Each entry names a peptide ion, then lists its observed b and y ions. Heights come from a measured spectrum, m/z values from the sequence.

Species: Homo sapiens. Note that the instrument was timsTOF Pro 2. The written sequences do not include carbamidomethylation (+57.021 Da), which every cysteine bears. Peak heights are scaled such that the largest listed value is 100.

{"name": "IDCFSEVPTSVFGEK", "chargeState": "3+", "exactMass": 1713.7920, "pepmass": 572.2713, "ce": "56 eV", "Mz": [229.12,276.16,333.18,389.15,432.73,480.25,482.26,536.22,579.31,623.25,666.35,752.29,767.39,864.45,1179.59], "rel": [17,30,45,36,26,81,16,18,19,55,15,3,72,100,4], "assignment": ["b2","y2","y3","b3","y8(2+)","y4","y9(2+)","b4","y5","b5","y6","b6","y7","y8","y11"]}

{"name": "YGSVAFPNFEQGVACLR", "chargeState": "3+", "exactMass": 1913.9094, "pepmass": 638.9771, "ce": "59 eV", "Mz": [221.09,448.23,519.27,597.29,618.34,625.30,675.36,803.42,804.40,932.46,1079.53,1193.57,1290.63], "rel": [65,52,60,81,97,57,96,100,34,49,55,29,40], "assignment": ["b2","y3","y4","y10(2+)","y5","b6","y6","y7","y14(2+)","y8","y9","y10","y11"]}

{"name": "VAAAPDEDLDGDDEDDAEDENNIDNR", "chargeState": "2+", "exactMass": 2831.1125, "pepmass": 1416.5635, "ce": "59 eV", "Mz": [171.11,175.12,289.16,404.19,517.27,631.32,745.36,874.40,989.43,1054.47,1118.47,1169.50,1189.51,1304.53,1419.56,1528.59,1548.60,1663.63,1778.66,1835.68,1950.71], "rel": [86,96,75,73,61,51,100,38,61,27,42,42,46,35,21,59,35,55,9,10,58], "assignment": ["b2","y1","y2","y3","y4","y5","y6","y7","y8","b11","y9","b12","y10","y11","y12","b15","y13","y14","y15","y16","y17"]}